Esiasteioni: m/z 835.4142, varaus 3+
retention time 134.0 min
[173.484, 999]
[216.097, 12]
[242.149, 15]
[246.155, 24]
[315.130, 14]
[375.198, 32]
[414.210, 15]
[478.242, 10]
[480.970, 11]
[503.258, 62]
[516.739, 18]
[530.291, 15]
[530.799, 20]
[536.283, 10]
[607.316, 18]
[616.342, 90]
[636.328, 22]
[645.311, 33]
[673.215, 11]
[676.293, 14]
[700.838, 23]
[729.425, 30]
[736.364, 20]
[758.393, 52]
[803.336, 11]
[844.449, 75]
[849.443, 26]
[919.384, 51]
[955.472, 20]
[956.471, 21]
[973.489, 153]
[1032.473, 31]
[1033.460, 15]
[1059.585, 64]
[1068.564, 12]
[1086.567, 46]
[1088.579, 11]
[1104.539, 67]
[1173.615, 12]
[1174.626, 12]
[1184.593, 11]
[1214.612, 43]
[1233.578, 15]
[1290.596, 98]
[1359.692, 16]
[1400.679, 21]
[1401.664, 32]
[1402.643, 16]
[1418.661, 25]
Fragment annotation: 216.097 internal SQ, 242.149 internal QI, 246.155 y2, 315.130 internal QGE, 375.198 y3, 414.210 b7-H2O(2+), 478.242 b8-H2O(2+), 503.258 y4, 530.291 b4, 616.342 y5, 636.328 b11(2+), 645.311 b5, 700.838 b12(2+), 729.425 y6, 758.393 b6, 844.449 y7, 955.472 b8-H2O, 956.471 b8-NH3, 973.489 b8, 1068.564 b9-H2O, 1086.567 b9, 1104.539 y9, 1214.612 b10, 1233.578 y10, 1290.596 y11, 1400.679 b12, 1418.661 y12
Interpretation: K(cm)LETDISQIQGEMEDIIQEAR
Reliability: medium, 70%
Lower-ranked matches: something unlisted (very low, 30%)

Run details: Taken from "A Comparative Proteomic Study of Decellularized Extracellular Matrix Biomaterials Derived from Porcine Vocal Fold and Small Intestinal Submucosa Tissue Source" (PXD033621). Sampled organism(s): Sus scrofa. The sample: material: vocal fold; treatment: decellularized. Enzyme used for proteolysis: trypsin. Instrument: Orbitrap Fusion.